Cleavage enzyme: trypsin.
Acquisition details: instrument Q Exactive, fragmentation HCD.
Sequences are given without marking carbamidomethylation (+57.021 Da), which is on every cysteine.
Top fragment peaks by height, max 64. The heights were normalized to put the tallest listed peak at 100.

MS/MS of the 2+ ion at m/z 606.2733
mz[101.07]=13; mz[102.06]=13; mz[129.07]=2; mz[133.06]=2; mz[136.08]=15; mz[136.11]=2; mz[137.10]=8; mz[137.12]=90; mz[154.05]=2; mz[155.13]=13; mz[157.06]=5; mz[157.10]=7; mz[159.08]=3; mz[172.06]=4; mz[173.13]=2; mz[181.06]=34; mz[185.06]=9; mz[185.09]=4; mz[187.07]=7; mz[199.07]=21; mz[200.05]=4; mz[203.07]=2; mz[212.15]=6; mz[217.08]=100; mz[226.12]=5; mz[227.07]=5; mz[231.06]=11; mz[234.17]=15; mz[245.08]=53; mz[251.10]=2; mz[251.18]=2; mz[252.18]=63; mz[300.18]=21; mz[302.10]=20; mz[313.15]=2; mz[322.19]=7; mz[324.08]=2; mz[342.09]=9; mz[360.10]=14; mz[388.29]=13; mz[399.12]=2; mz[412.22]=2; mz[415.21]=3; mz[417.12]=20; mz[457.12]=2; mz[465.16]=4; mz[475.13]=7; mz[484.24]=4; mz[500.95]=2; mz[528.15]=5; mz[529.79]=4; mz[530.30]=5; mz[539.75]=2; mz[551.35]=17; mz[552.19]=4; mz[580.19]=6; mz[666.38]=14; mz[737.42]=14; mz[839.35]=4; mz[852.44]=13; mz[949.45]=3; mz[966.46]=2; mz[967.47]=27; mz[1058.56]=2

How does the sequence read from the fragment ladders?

In neutral form, the 2+ precursor at m/z 606.2733 has a mass of 1210.532 Da.

y series read C-terminus first; origin at water plus a proton (19.018):
y1 155.13: +136.11 = K(+8.01)
y2 252.18: +97.05 = P
y3 388.29: +136.11 = K(+8.01)
y4 551.35: +163.06 = Y
y5 666.38: +115.03 = D
y6 737.42: +71.04 = A
y7 852.44: +115.02 = D
y8 967.47: +115.03 = D
Remaining mass between the last y ion and MH+: 244.07 = possibly D + E, or M(+15.99) + P (order not shown)

b ladder, starting at 1.007 for a proton, read from the N-terminus:
b2 245.08: +244.07 = possibly D + E, or M(+15.99) + P (order not shown)
b3 360.10: +115.02 = D
b4 475.13: +115.03 = D

The steps fix [gap 244.07]DDADYK[Label:13C(6)15N(2)]PK[Label:13C(6)15N(2)], where a mass stands for residues that they leave open.

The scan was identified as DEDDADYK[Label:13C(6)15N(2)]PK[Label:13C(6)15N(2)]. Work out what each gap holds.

244.07: DE, 244.070 by calculation
The peptide's calculated mass is 1210.532 Da.

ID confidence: high
Peaks accounted for: 155.13 [y1], 252.18 [y2], 388.29 [y3], 551.35 [y4], 666.38 [y5], 737.42 [y6], 852.44 [y7], 967.47 [y8], 484.24 [y8++], 245.08 [b2], 360.10 [b3], 475.13 [b4], 137.12 [y1-H2O], 234.17 [y2-H2O], 949.45 [y8-H2O], 539.75 [y9-H2O++], 227.07 [b2-H2O], 342.09 [b3-H2O], 457.12 [b4-H2O], 528.15 [b5-H2O], 217.08 [a2], 159.08 [int(DA-CO)], 187.07 [int(DA)], 203.07 [int(DD-CO)], 231.06 [int(DD)], 300.18 [int(YK[Label:13C(6)15N(2)])], 302.10 [int(DDA)], 415.21 [int(DYK[Label:13C(6)15N(2)])], 417.12 [int(DDAD)], 465.16 [int(DADY)], 102.06 [immonium E], 136.08 [immonium Y]